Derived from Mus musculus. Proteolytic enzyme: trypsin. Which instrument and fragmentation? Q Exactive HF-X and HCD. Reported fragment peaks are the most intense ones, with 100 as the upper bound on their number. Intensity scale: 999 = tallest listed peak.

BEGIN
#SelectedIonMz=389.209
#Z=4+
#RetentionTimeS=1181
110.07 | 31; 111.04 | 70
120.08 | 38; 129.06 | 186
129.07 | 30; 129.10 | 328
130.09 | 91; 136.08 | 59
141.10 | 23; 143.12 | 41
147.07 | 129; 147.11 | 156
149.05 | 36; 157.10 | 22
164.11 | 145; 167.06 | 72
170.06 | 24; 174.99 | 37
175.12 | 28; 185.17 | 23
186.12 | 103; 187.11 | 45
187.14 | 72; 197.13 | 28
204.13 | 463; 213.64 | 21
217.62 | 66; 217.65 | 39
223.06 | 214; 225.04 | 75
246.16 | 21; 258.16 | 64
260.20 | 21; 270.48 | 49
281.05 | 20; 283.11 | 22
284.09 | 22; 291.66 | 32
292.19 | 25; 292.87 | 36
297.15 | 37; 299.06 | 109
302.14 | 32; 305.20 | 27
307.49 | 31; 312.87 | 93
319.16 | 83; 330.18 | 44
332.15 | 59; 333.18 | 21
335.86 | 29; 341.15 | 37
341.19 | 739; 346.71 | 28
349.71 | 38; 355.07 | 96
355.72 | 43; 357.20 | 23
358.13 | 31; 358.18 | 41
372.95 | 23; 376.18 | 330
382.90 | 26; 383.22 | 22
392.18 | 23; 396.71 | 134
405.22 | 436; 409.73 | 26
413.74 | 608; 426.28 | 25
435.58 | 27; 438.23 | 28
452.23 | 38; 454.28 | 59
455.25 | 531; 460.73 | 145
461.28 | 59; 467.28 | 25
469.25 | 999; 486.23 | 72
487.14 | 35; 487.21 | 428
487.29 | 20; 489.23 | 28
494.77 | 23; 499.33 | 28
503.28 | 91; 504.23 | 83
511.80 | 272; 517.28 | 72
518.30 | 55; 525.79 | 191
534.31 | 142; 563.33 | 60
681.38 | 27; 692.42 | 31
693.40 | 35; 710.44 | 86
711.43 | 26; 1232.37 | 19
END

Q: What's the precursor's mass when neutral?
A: Take the m/z, subtract 1.00728, multiply what remains by 4, and you get 1552.807 Da.

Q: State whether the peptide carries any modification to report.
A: No reportable modification.

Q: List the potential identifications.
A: VGRRPDQQLQGDGK (99%)

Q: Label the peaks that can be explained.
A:
147.11 y1
204.13 y2
319.16 y3
376.18 y4
157.10 b2
681.38 b6
341.19 b6++
405.22 b7++
270.48 b7+++
469.25 b8++
525.79 b9++
130.09 y1-NH3
186.12 y2-H2O
187.11 y2-NH3
358.18 y4-H2O
486.23 y5-H2O
487.21 y5-NH3
396.71 b7-NH3++
517.28 b9-NH3++
129.10 a2
341.15 int(PDQ)

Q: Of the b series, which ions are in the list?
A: b2, b6, b7, b8 and b9.

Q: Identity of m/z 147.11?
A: m/z 147.11, ion y1, the last residue (K), charge 1+.